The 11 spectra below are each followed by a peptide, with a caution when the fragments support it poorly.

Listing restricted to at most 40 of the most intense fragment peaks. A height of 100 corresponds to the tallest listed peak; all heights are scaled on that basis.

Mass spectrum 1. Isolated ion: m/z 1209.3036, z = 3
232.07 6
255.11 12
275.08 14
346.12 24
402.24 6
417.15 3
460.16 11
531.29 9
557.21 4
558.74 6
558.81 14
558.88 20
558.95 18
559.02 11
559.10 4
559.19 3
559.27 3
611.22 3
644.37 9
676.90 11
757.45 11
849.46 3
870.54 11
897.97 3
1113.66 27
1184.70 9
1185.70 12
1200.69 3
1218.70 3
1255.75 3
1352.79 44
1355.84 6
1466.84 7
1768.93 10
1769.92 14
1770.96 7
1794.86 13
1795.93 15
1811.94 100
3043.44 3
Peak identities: y13 (1352.79) | y10 (1113.66) | int(C[Carbamidomethyl]AN) (346.12) | y17 isotope (1769.92) | y6 (757.45) | y13 2+ (676.90) | y7 (870.54) | y17 (1768.93) | y11 (1184.70) | y4 (531.29) | y5 (644.37) | y14 (1466.84) | y3 (402.24) | y12 (1255.75) | int(AC[Carbamidomethyl]AN) (417.15) | y16 2+ (849.46)
Likeliest peptide: KDVLFLKDC[Carbamidomethyl]VGPEVEKAC[Carbamidomethyl]ANPAAGSVILLENLR, 90%
Cleavages seen: 12 of 32

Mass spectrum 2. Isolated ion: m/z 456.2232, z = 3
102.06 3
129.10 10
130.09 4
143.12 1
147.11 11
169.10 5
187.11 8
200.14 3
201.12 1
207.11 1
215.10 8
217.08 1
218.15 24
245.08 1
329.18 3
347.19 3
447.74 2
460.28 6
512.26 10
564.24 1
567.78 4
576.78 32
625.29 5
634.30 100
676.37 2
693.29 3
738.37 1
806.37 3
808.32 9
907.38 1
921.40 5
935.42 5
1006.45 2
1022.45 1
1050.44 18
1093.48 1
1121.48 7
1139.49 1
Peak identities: y10 2+ (634.30) | y9 2+ (576.78) | y2 (218.15) | y1 (147.11) | y8 2+ (512.26) | y1-H2O (129.10) | a2 (187.11) | b2 (215.10) | y4 (460.28) | y10-H2O 2+ (625.29) | y1-NH3 (130.09) | y9-H2O 2+ (567.78) | immonium E (102.06) | y3-H2O (329.18) | y2-H2O (200.14) | y3 (347.19) | y7 2+ (447.74) | b7 (907.38) | int(DE) (245.08) | y6 (738.37) | int(DE-CO) (217.08) | y2-NH3 (201.12) | int(ERYD) (564.24)
Likeliest peptide: VDEERYDIEAK, 99%
Cleavages seen: 9 of 10

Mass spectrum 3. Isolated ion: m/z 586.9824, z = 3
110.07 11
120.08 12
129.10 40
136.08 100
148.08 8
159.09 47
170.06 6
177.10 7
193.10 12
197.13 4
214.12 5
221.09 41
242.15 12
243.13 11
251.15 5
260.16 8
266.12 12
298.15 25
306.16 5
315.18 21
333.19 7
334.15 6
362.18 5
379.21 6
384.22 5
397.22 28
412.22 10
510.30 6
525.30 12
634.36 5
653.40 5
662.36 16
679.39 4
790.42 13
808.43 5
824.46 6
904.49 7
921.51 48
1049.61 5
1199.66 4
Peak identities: immonium Y (136.08) | y9 (921.51) | immonium W (159.09) | b2 (221.09) | y3 (397.22) | int(WK) (315.18) | y2-H2O (242.15) | y10 2+ (525.30) | a2 (193.10) | immonium F (120.08) | int(HQ) (266.12) | immonium H (110.07) | y2-NH3 (243.13) | int(PGSGI) (412.22) | y2 (260.16) | y9-NH3 (904.49) | y4 (510.30) | int(FW) (334.15) | y3-H2O (379.21) | y8 (824.46) | int(FW-CO) (306.16) | int(IH) (251.15) | y10 (1049.61) | int(GVG) (214.12) | y7 2+ (384.22)
Likeliest peptide: YGVGFWKPGSGIIHQI, 99%
Cleavages seen: 8 of 15

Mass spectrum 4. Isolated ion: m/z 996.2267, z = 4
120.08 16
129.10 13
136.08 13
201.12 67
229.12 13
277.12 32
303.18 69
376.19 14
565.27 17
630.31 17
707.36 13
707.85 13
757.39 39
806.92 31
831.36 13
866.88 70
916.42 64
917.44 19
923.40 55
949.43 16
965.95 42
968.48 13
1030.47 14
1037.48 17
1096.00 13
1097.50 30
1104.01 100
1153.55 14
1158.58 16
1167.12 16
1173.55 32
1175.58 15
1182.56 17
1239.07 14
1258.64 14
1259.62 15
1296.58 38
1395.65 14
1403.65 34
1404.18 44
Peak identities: y20 2+ (1104.01) | y16 2+ (866.88) | y2 (303.18) | a2 (201.12) | y17 2+ (916.42) | y8 (923.40) | y18 2+ (965.95) | y24 2+ (1296.58) | y26 2+ (1403.65) | int(FE) (277.12) | y22-NH3 2+ (1173.55) | y4 (565.27) | b10 (949.43) | immonium F (120.08) | b13-H2O (1258.64) | y23 2+ (1239.07) | y21 2+ (1153.55) | int(VFE) (376.19) | y19 2+ (1030.47) | y15 2+ (831.36) | b2 (229.12)
Likeliest peptide: DLGGGTFDVSLLTIDNGVFEVVATNGDTHLGGEDFDQR at M+1, 90%
Cleavages seen: 15 of 37

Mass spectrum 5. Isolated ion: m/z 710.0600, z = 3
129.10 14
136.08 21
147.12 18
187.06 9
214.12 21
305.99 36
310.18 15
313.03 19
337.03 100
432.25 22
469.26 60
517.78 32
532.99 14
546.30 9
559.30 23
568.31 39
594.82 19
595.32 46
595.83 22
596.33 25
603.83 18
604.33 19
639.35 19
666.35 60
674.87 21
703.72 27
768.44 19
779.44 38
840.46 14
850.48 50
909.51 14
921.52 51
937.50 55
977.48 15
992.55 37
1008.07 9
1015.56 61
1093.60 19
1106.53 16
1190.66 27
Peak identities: y6 (666.35) | y9 (921.52) | y8 (850.48) | y5 (595.32) | y7 (779.44) | y10 (992.55) | y12 (1190.66) | y12 2+ isotope (596.33) | y4 (432.25) | y12 2+ (595.83) | b2 (214.12) | immonium Y (136.08) | y11 (1093.60) | y1 (147.12) | b3-NH3 (310.18) | y1-H2O (129.10)
Likeliest peptide: NVLRVINEPTAAALAYGLDK, 90%
Cleavages seen: 11 of 19

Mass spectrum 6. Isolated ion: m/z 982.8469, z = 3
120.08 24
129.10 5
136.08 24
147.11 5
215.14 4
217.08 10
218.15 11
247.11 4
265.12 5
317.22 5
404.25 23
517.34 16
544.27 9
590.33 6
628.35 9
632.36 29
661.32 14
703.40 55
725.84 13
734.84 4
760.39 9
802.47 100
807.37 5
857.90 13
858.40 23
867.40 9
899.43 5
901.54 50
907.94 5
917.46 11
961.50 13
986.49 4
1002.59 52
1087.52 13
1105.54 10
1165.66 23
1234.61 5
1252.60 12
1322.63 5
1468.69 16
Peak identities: y8 (802.47) | y7 (703.40) | y10 (1002.59) | y9 (901.54) | y6 (632.36) | immonium F (120.08) | immonium Y (136.08) | y4 (404.25) | y11 (1165.66) | y5 (517.34) | y2 (218.15) | int(SE) (217.08) | int(YT) (265.12) | y1-H2O (129.10) | y3 (317.22) | y1 (147.11) | int(TI) (215.14) | int(YT-H2O) (247.11)
Likeliest peptide: KGKTILHYMGTSTFSEYTVVADISVAK, 90%
Cleavages seen: 11 of 26

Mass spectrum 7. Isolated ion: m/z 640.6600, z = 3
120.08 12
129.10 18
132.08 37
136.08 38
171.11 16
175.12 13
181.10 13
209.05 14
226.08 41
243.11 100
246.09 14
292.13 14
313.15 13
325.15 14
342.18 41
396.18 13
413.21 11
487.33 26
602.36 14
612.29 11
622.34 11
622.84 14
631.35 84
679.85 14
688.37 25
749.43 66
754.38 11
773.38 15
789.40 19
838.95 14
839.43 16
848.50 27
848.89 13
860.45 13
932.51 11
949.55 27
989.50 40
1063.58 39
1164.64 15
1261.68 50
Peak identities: b2 (243.11) | y11 2+ (631.35) | y6 (749.43) | y11 (1261.68) | b2-NH3 (226.08) | b3 (342.18) | y9 (1063.58) | y7 (848.50) | y8 (949.55) | y4 (487.33) | y12 2+ (688.37) | y14 2+ (789.40) | int(VA) (171.11) | y10 (1164.64) | y12-NH3 2+ (679.85) | y5 (602.36) | int(MN) (246.09) | b3-NH3 (325.15) | y15 2+ (838.95) | y11-NH3 2+ (622.84) | b4-NH3 (396.18) | int(NPT) (313.15) | immonium F (120.08) | y8-NH3 (932.51) | b4 (413.21) | y11-H2O 2+ (622.34)
Likeliest peptide: NQVAMNPTNTVFDAKRL at M+1, 85% / other, 15%
Cleavages seen: 12 of 16

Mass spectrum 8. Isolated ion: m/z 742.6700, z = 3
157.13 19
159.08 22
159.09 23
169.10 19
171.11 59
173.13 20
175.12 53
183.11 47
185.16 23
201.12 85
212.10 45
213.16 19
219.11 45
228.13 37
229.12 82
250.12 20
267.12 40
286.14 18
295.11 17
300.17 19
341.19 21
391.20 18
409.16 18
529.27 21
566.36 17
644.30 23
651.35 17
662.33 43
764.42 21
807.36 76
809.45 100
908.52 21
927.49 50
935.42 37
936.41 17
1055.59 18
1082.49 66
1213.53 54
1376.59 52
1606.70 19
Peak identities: a2 (201.12) | b2 (229.12) | y7 (807.36) | y9 (1082.49) | y10 (1213.53) | y11 (1376.59) | y8 (935.42) | y6 (644.30) | y3 (341.19) | y5 (529.27) | y13 (1606.70)
Likeliest peptide: IDLN[Deamidated]YMVYMFQYDSTHGK, 75% / IDLNYMVYMFQYDSTHGK at M+1, 20%

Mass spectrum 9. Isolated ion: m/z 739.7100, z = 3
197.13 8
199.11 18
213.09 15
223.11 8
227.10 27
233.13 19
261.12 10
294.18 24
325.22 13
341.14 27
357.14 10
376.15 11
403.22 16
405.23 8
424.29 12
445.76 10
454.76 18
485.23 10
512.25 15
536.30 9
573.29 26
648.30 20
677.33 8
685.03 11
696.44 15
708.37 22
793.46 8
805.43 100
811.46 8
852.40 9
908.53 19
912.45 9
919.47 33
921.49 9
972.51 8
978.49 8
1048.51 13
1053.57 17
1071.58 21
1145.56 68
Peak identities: y7 (805.43) | y10 (1145.56) | y8 (919.47) | int(PE) (227.10) | int(PEN) (341.14) | y10 2+ (573.29) | y2 (294.18) | y6 (708.37) | b10 (1071.58) | b6 (648.30) | a2 (233.13) | int(PE-CO) (199.11) | b10-H2O (1053.57) | y7 2+ (403.22) | int(PD) (213.09) | int(PPSMV) (512.25) | int(KPV) (325.22) | y9 (1048.51) | int(PVKV) (424.29) | y19 3+ (685.03) | b3 (376.15) | int(PDGS) (357.14) | int(PDGSK) (485.23) | b2 (261.12) | b17 2+ (912.45) | b10 2+ (536.30) | b9 (972.51) | y3 2+ (197.13)
Likeliest peptide: YPDGSKPVKVPENPPSMVFK at M+1, 90%
Cleavages seen: 12 of 19

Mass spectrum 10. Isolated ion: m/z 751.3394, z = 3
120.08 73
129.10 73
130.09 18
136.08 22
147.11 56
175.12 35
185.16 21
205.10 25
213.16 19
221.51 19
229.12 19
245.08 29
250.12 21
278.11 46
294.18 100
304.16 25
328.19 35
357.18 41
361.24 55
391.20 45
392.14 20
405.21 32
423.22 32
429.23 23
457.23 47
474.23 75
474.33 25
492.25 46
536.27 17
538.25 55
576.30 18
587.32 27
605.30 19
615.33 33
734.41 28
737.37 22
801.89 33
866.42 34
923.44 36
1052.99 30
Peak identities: immonium F (120.08) | y15 2+ (923.44) | y1 (175.12) | y14 2+ (866.42) | y13 2+ (801.89) | y10 2+ (615.33) | y18 2+ (1052.99) | b2 (205.10) | y2 (304.16) | y12 2+ (737.37)
Likeliest peptide: FGSDNEEEDKEAAQLREER, 99%
Cleavages seen: 9 of 18

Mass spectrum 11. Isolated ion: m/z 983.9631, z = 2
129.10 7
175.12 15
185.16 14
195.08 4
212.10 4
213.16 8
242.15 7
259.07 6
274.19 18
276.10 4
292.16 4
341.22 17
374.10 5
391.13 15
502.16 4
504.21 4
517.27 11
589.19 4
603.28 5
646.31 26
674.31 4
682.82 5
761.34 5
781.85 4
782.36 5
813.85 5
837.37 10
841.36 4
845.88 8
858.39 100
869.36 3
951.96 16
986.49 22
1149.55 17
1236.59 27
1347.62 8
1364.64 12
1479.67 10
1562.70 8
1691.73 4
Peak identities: y7 (858.39) | y10 (1236.59) | y5 (646.31) | y8 (986.49) | y2 (274.19) | b3 (341.22) | y9 (1149.55) | p-CH4SO 2+ (951.96) | int(QM[Oxidation]D) (391.13) | y1 (175.12) | a2 (185.16) | y11 (1364.64) | y4 (517.27) | y12 (1479.67) | y11-NH3 (1347.62) | y13-CH4SO (1562.70) | b2 (213.16) | int(LQ) (242.15) | y6 (761.34) | y11 2+ (682.82) | b5 (603.28) | y13 2+ (813.85) | y7-NH3 (841.36) | int(LQM[Oxidation]D) (504.21) | int(YK) (292.16) | y11-NH3 2+ (674.31) | int(QM[Oxidation]) (276.10) | y14-NH3 2+ (869.36)
Likeliest peptide: VLQM[Oxidation]DQSYKPDENEVR, 99%
Cleavages seen: 13 of 15

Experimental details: Species of origin: Homo sapiens. Fragmented by HCD.